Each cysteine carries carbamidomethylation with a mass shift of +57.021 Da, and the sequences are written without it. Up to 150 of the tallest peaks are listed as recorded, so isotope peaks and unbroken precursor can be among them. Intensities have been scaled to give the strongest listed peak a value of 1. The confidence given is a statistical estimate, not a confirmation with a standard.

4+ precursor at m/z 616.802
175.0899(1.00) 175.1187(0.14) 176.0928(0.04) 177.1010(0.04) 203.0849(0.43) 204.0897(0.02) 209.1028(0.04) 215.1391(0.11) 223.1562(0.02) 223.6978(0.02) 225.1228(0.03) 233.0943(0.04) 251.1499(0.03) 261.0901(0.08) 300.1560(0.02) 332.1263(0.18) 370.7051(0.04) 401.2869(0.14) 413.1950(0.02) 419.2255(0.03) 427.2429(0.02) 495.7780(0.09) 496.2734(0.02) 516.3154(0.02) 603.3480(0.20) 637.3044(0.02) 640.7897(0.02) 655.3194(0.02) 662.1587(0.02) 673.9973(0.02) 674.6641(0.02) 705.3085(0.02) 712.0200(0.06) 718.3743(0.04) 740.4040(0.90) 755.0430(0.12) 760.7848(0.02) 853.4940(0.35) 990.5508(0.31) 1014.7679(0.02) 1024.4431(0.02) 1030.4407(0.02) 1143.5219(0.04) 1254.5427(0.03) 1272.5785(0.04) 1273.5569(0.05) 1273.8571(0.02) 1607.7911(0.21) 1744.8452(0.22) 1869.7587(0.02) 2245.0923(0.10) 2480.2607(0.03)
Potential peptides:
- AMELGFAHGDTNMVHIHSDILR 99%
Chemical formula: C106H166N32O32S2 | Calculated monoisotopic mass: 2463.1787 Da | Organism: Nitrososphaera viennensis
Explained peaks: a2 (175.0899); y1 (175.1187); a2 13C (176.0928); b2 (203.0849); b2 13C (204.0897); AH internal (209.1028); HI-CO internal (223.1562); ME-CO internal (233.0943); HI internal (251.1499); ME internal (261.0901); ELG internal (300.1560); b3 (332.1263); y6++ (370.7051); y3 (401.2869); GFAH internal (413.1950); y7++ (427.2429); y8++ (495.7780); y4 (516.3154); y5 (603.3480); y18+++ (673.9973); y12++ (718.3743); y6 (740.4040); y7 (853.4940); y8 (990.5508); y14 (1607.7911); y15 (1744.8452); y20-NH3 (2245.0923)

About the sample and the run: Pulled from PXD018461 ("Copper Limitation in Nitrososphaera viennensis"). The sample was sourced from Nitrososphaera viennensis EN76. The sample: strain: EN76; material: cells; treatment: copper limitation (TETA chelator); time: 13 days; extract: TRIzol protein extract. Enzyme used for proteolysis: trypsin. What were the spectra measured on? Q Exactive Plus. Multiply charged fragments may be listed at their singly charged m/z, since the data were charge-deconvoluted.